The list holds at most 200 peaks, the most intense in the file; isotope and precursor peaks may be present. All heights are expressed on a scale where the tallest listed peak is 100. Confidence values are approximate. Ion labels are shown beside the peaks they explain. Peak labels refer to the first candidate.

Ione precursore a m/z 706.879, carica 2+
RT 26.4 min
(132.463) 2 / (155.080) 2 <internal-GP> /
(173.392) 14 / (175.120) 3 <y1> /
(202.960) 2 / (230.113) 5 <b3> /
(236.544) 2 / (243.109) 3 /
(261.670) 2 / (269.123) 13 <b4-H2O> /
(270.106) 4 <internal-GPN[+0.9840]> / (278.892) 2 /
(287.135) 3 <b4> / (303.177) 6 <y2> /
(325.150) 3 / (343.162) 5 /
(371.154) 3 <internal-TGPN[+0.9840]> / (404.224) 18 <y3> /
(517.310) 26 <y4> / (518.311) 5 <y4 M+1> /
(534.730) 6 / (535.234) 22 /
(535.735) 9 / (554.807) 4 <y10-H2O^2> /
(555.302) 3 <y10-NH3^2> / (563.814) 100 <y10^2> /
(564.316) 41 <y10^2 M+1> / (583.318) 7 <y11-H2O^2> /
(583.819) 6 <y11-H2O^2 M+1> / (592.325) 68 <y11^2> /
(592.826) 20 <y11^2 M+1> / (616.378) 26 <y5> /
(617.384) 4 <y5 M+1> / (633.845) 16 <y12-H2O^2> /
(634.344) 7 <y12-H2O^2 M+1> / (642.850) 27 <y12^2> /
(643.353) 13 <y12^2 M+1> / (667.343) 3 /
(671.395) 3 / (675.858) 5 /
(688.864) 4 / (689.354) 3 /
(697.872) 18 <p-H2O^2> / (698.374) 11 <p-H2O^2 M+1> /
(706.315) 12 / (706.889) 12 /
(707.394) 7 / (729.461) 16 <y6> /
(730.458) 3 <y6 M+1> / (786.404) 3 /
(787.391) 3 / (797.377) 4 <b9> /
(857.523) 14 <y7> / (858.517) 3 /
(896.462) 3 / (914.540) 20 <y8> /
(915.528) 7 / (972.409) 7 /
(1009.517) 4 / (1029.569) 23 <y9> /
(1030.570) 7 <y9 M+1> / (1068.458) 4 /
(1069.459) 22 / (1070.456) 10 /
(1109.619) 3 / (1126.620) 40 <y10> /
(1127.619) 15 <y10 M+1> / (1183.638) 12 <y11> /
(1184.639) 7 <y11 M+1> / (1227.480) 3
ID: GATGPN[+0.9840]GQIVLTQR - 98%
Formula: C59H101N19O21
Bonds covered: 12 of 13
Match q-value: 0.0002
Protein: Hyaluronan synthase (hyaD2, A0A0D8FWF3)
Taxon: Ferrimicrobium acidiphilum
Observed mass: 1411.743 Da
Order taken from the database: G1-A2

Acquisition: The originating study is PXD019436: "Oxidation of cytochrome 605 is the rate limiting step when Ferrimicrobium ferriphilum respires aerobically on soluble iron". Origin (species): Ferrimicrobium acidiphilum DSM 19497. The digestion used trypsin. Setup: Orbitrap Fusion, HCD.